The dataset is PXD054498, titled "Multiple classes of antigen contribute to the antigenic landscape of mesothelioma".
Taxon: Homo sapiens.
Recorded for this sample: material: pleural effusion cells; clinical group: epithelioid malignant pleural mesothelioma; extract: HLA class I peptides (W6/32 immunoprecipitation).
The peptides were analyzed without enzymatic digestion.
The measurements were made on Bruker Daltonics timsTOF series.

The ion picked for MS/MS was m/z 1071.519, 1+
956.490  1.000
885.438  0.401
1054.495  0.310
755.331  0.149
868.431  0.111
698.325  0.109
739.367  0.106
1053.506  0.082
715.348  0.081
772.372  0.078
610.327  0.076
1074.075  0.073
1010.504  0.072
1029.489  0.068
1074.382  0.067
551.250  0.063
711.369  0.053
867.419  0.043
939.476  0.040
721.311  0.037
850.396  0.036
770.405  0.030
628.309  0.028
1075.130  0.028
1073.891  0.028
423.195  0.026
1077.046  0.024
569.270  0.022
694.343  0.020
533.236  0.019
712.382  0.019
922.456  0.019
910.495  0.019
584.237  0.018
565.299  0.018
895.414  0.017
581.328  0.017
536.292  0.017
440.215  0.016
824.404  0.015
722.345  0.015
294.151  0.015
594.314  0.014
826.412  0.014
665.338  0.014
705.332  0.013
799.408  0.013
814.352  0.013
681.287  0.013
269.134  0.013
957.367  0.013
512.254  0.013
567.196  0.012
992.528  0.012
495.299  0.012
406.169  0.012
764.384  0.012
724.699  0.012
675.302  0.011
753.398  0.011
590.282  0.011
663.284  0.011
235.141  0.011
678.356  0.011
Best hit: DAIGPREQW
Match confidence: firm
Matched intensity: 72% | Backbone bonds with an ion: 7 of 8 | From protein: Protein FRG1 (FRG1, Q14331) | Residues: 130-138 | Protein's organism: Homo sapiens | Observed mass: 1070.512 Da | Order not fixed by the main ion series: P5-R6
Ions assigned: y5 = 715.35, y6 = 772.37, y7 = 885.44, y8 = 956.49, b6 = 610.33, b7 = 739.37, b8 = 867.42, y5-NH3 = 698.33, y6-NH3 = 755.33, y7-NH3 = 868.43, y8-NH3 = 939.48, b7-NH3 = 722.35, b8-NH3 = 850.40, a7 = 711.37, precursor-H2O = 1053.51, precursor-NH3 = 1054.50, a7 M+1 = 712.38